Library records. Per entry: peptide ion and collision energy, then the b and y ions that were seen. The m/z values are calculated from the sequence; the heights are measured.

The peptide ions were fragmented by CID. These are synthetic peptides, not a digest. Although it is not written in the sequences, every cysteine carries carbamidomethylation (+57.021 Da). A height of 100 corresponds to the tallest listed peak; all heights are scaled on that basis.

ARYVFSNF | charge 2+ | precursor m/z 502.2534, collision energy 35
> 166.086  42 [y1]
> 228.146  4 [b2]
> 280.129  18 [y2]
> 319.176  5 [b5(2+)]
> 362.692  6 [b6(2+)]
> 367.161  21 [y3]
> 391.209  5 [b3]
> 419.714  100 [b7(2+)]
> 490.277  41 [b4]
> 514.230  29 [y4]
> 613.298  3 [y5]
> 637.346  42 [b5]
> 724.378  23 [b6]
> 776.361  10 [y6]
> 838.421  66 [b7]

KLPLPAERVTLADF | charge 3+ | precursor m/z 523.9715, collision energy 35
> 166.086  11 [y1]
> 242.186  1 [b2]
> 275.192  1 [b5(2+)]
> 281.113  17 [y2]
> 310.710  1 [b6(2+)]
> 339.239  1 [b3]
> 352.150  6 [y3]
> 375.231  1 [b7(2+)]
> 411.229  1 [y7(2+)]
> 452.323  1 [b4]
> 453.282  4 [b8(2+)]
> 465.234  7 [y4]
> 475.751  1 [y8(2+)]
> 502.816  8 [b9(2+)]
> 511.269  1 [y9(2+)]
> 549.376  1 [b5]
> 553.340  17 [b10(2+)]
> 559.796  1 [y10(2+)]
> 566.282  2 [y5]
> 609.882  32 [b11(2+)]
> 616.338  1 [y11(2+)]
> 620.413  1 [b6]
> 645.401  52 [b12(2+)]
> 664.864  1 [y12(2+)]
> 665.350  1 [y6]
> 702.914  100 [b13(2+)]
> 721.406  1 [y13(2+)]
> 749.456  1 [b7]
> 821.452  1 [y7]
> 905.557  1 [b8]
> 950.494  1 [y8]
> 1004.625  1 [b9]
> 1021.531  1 [y9]
> 1105.673  1 [b10]

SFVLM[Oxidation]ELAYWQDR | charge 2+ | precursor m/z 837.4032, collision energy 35
> 235.108  1 [b2]
> 290.146  7 [y2]
> 334.176  7 [b3]
> 418.204  29 [y3]
> 447.260  4 [b4]
> 476.238  1 [y7(2+)]
> 594.296  6 [b5]
> 604.284  100 [y4]
> 614.277  2 [y9(2+)]
> 670.819  16 [y10(2+)]
> 720.353  11 [y11(2+)]
> 723.338  12 [b6]
> 767.347  89 [y5]
> 907.459  36 [b8]
> 951.468  18 [y7]
> 1070.523  49 [b9]
> 1080.511  22 [y8]
> 1227.546  18 [y9]
> 1256.602  22 [b10]
> 1340.630  9 [y10]
> 1384.661  8 [b11]
> 1439.699  2 [y11]
> 1499.688  3 [b12]

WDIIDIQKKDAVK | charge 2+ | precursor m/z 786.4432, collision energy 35
> 246.181  3 [y2]
> 302.114  30 [b2]
> 317.218  14 [y3]
> 415.198  29 [b3]
> 432.245  16 [y4]
> 465.293  5 [y8(2+)]
> 522.806  11 [y9(2+)]
> 528.282  11 [b4]
> 560.340  14 [y5]
> 579.348  19 [y10(2+)]
> 628.338  11 [b10(2+)]
> 635.890  100 [y11(2+)]
> 643.309  21 [b5]
> 663.856  15 [b11(2+)]
> 688.435  21 [y6]
> 693.404  25 [y12(2+)]
> 713.390  52 [b12(2+)]
> 756.393  29 [b6]
> 816.494  22 [y7]
> 884.451  10 [b7]
> 929.578  43 [y8]
> 1012.546  9 [b8]
> 1044.605  66 [y9]
> 1140.641  16 [b9]
> 1157.689  36 [y10]
> 1255.668  20 [b10]
> 1270.773  6 [y11]
> 1326.705  9 [b11]
> 1385.800  1 [y12]
> 1425.774  20 [b12]

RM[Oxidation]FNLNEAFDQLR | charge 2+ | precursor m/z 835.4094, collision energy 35
> 288.203  3 [y2]
> 304.144  1 [b2]
> 375.201  1 [y6(2+)]
> 396.695  1 [b6(2+)]
> 416.262  100 [y3]
> 451.212  1 [b3]
> 461.216  1 [b7(2+)]
> 496.735  2 [b8(2+)]
> 496.743  2 [y8(2+)]
> 531.289  6 [y4]
> 553.285  2 [y9(2+)]
> 565.255  3 [b4]
> 610.307  2 [y10(2+)]
> 627.782  3 [b10(2+)]
> 678.339  5 [b5]
> 678.357  5 [y5]
> 683.841  3 [y11(2+)]
> 691.812  5 [b11(2+)]
> 748.354  3 [b12(2+)]
> 749.394  38 [y6]
> 757.359  4 [y12(2+)]
> 792.382  16 [b6]
> 878.437  3 [y7]
> 921.425  16 [b7]
> 992.462  8 [b8]
> 992.480  8 [y8]
> 1105.564  3 [y9]
> 1139.530  4 [b9]
> 1219.607  3 [y10]
> 1254.557  61 [b10]
> 1366.675  4 [y11]
> 1382.616  3 [b11]
> 1495.700  6 [b12]
> 1513.710  5 [y12]

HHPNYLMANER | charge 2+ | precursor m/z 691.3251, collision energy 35
> 275.125  25 [b2]
> 304.162  1 [y2]
> 367.187  1 [y6(2+)]
> 372.178  1 [b3]
> 418.204  1 [y3]
> 447.208  1 [b7(2+)]
> 448.718  1 [y7(2+)]
> 482.727  1 [b8(2+)]
> 486.221  1 [b4]
> 489.242  1 [y4]
> 554.266  3 [y9(2+)]
> 604.269  1 [b10(2+)]
> 620.282  2 [y5]
> 622.796  37 [y10(2+)]
> 649.284  2 [b5]
> 733.366  2 [y6]
> 762.368  1 [b6]
> 893.409  1 [b7]
> 896.429  1 [y7]
> 964.446  1 [b8]
> 1010.472  2 [y8]
> 1078.489  1 [b9]
> 1107.525  100 [y9]
> 1207.531  2 [b10]
> 1244.584  1 [y10]

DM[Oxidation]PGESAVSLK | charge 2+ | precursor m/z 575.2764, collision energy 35
> 259.171  1 [y5(2+)]
> 260.197  1 [y2]
> 263.070  27 [b2]
> 347.229  4 [y3]
> 360.122  1 [b3]
> 367.208  1 [y7(2+)]
> 417.144  1 [b4]
> 444.245  11 [y9(2+)]
> 446.297  1 [y4]
> 517.334  3 [y5]
> 517.763  3 [y10(2+)]
> 546.186  3 [b5]
> 604.366  7 [y6]
> 633.218  1 [b6]
> 704.256  1 [b7]
> 733.409  2 [y7]
> 790.430  2 [y8]
> 803.324  2 [b8]
> 887.483  100 [y9]
> 890.356  1 [b9]
> 1003.440  1 [b10]

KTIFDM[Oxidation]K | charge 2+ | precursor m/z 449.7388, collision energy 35
> 147.113  2 [y1]
> 230.150  18 [b2]
> 294.148  100 [y2]
> 303.168  2 [b5(2+)]
> 335.167  1 [y5(2+)]
> 343.234  4 [b3]
> 409.175  19 [y3]
> 490.302  2 [b4]
> 556.244  11 [y4]
> 605.329  94 [b5]
> 669.328  20 [y5]
> 752.365  10 [b6]
> 770.375  61 [y6]

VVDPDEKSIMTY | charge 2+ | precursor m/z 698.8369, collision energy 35
> 199.144  3 [b2]
> 283.129  36 [y2]
> 314.171  30 [b3]
> 411.224  1 [b4]
> 414.169  15 [y3]
> 436.215  1 [y7(2+)]
> 492.256  1 [b9(2+)]
> 493.729  1 [y8(2+)]
> 526.251  3 [b5]
> 527.253  2 [y4]
> 542.255  37 [y9(2+)]
> 557.776  8 [b10(2+)]
> 599.768  100 [y10(2+)]
> 608.300  63 [b11(2+)]
> 614.285  2 [y5]
> 649.303  5 [y11(2+)]
> 655.293  17 [b6]
> 742.380  7 [y6]
> 783.388  3 [b7]
> 870.420  4 [b8]
> 871.423  6 [y7]
> 983.504  30 [b9]
> 986.450  4 [y8]
> 1083.503  69 [y9]
> 1114.545  75 [b10]
> 1198.530  58 [y10]
> 1215.593  10 [b11]
> 1297.598  1 [y11]

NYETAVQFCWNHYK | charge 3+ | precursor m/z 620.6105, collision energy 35
> 224.121  1 [y3(2+)]
> 278.114  29 [b2]
> 281.143  1 [y4(2+)]
> 310.176  1 [y2]
> 374.182  1 [y5(2+)]
> 407.156  13 [b3]
> 447.235  2 [y3]
> 454.198  2 [y6(2+)]
> 508.204  7 [b4]
> 561.278  3 [y4]
> 579.241  4 [b5]
> 591.761  10 [y8(2+)]
> 641.295  29 [y9(2+)]
> 676.814  21 [y10(2+)]
> 727.338  100 [y11(2+)]
> 747.357  22 [y5]
> 775.828  3 [b12(2+)]
> 806.368  5 [b7]
> 907.388  2 [y6]
> 953.436  1 [b8]
> 1054.456  3 [y7]
> 1113.467  1 [b9]
> 1281.583  1 [y9]

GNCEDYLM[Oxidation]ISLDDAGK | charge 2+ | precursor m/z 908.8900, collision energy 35
> 275.171  3 [y3]
> 332.102  2 [b3]
> 390.198  7 [y4]
> 461.145  3 [b4]
> 483.234  1 [y9(2+)]
> 505.225  15 [y5]
> 576.172  5 [b5]
> 618.309  18 [y6]
> 705.341  100 [y7]
> 739.235  10 [b6]
> 743.343  1 [y13(2+)]
> 818.425  40 [y8]
> 823.358  25 [y14(2+)]
> 852.319  13 [b7]
> 880.379  2 [y15(2+)]
> 965.461  47 [y9]
> 999.355  13 [b8]
> 1078.545  37 [y10]
> 1112.439  34 [b9]
> 1199.471  7 [b10]
> 1241.608  20 [y11]
> 1312.555  5 [b11]
> 1356.635  16 [y12]
> 1427.582  5 [b12]
> 1485.678  9 [y13]
> 1542.609  5 [b13]
> 1613.646  5 [b14]
> 1645.708  1 [y14]
> 1670.667  2 [b15]

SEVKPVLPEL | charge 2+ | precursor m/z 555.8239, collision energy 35
> 217.082  8 [b2]
> 261.145  2 [y2]
> 271.153  1 [b5(2+)]
> 316.150  5 [b3]
> 358.197  82 [y3]
> 377.229  1 [b7(2+)]
> 398.252  1 [y7(2+)]
> 425.755  11 [b8(2+)]
> 444.245  2 [b4]
> 447.787  2 [y8(2+)]
> 471.281  9 [y4]
> 490.277  30 [b9(2+)]
> 512.308  3 [y9(2+)]
> 541.298  2 [b5]
> 570.350  1 [y5]
> 640.366  5 [b6]
> 667.403  7 [y6]
> 753.451  100 [b7]
> 795.497  10 [y7]
> 850.503  2 [b8]
> 894.566  13 [y8]
> 979.546  6 [b9]
> 1023.608  1 [y9]

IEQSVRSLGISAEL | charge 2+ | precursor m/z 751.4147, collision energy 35
> 243.134  8 [b2]
> 261.145  4 [y2]
> 332.182  2 [y3]
> 371.193  2 [b3]
> 400.717  1 [b7(2+)]
> 419.214  21 [y4]
> 457.259  1 [b8(2+)]
> 458.225  7 [b4]
> 473.272  1 [y9(2+)]
> 485.769  1 [b9(2+)]
> 532.298  4 [y5]
> 542.311  2 [b10(2+)]
> 557.293  3 [b5]
> 566.322  1 [y11(2+)]
> 585.828  3 [b11(2+)]
> 589.319  12 [y6]
> 621.346  9 [b12(2+)]
> 630.351  9 [y12(2+)]
> 685.867  35 [b13(2+)]
> 694.873  5 [y13(2+)]
> 702.403  5 [y7]
> 713.394  9 [b6]
> 789.435  4 [y8]
> 800.426  4 [b7]
> 913.510  30 [b8]
> 945.536  12 [y9]
> 970.532  10 [b9]
> 1044.605  2 [y10]
> 1083.616  100 [b10]
> 1131.637  4 [y11]
> 1170.648  9 [b11]
> 1241.685  14 [b12]
> 1259.695  2 [y12]
> 1370.727  1 [b13]
> 1388.738  1 [y13]